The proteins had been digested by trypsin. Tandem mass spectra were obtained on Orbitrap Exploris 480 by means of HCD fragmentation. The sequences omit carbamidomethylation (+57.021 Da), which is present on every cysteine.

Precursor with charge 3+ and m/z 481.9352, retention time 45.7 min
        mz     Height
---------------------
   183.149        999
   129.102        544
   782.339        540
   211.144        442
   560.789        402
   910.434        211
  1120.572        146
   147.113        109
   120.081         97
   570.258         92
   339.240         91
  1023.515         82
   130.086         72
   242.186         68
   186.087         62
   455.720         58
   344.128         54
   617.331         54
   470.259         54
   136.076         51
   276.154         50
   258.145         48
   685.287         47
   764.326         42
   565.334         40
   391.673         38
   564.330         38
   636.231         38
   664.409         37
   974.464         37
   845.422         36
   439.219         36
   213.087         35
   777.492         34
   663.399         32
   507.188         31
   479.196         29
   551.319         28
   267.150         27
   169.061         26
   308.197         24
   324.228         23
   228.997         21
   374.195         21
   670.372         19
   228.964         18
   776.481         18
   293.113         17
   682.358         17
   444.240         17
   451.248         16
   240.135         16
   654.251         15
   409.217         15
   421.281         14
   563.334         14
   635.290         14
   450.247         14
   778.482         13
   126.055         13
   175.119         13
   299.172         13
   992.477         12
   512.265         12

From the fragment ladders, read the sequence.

Precursor neutral mass is 1442.784 Da (m/z 481.9352, charge state 3+).

y ladder (C-terminus first), start = water + proton (19.018):
y1 147.113: +128.095 = K
y2 276.154: +129.041 = E
y3 439.219: +163.065 = Y
y4 570.258: +131.039 = M
y5 685.287: +115.029 = D
y6 782.339: +97.052 = P
y7 910.434: +128.095 = K
y8 1023.515: +113.081 = L/I
y9 1120.572: +97.057 = P
Interval from the last y ion to the full peptide (MH+): 323.22 = residues left unassigned

b series, reading in from the N-terminus, initial value a proton (1.007):
b2 211.144: +210.137 = perhaps L/I + P (order unknown)
b3 324.228: +113.084 = L/I
b4 421.281: +97.053 = P

So far the sequence reads <210.137>LPLKPDMYEK, with masses in place of the unread parts. Read L as L or I.

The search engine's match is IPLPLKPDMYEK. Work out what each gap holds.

IP weighs 210.137, for the gap of 210.137.
Peptide mass: 1442.784 Da (calculated).

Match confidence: 99%
Fragment ions: {"y1": 147.113, "y2": 276.154, "y3": 439.219, "y4": 570.258, "y5": 685.287, "y6": 782.339, "y6++": 391.673, "y7": 910.434, "y7++": 455.720, "y8": 1023.515, "y8++": 512.265, "y9": 1120.572, "y9++": 560.789, "y9+++": 374.195, "y10++": 617.331, "y11+++": 444.240, "b2": 211.144, "b3": 324.228, "b4": 421.281, "y1-H2O": 129.102, "y1-NH3": 130.086, "y2-H2O": 258.145, "y6-H2O": 764.326, "a2": 183.149, "internal PD": 213.087, "internal LK": 242.186, "internal YE": 293.113, "internal PLP": 308.197, "internal PLK": 339.240, "internal PDM": 344.128, "internal PDMY": 507.188, "internal PLKPD": 551.319, "internal PDMYE": 636.231, "internal PLKPDM": 682.358, "imm. Y": 136.076}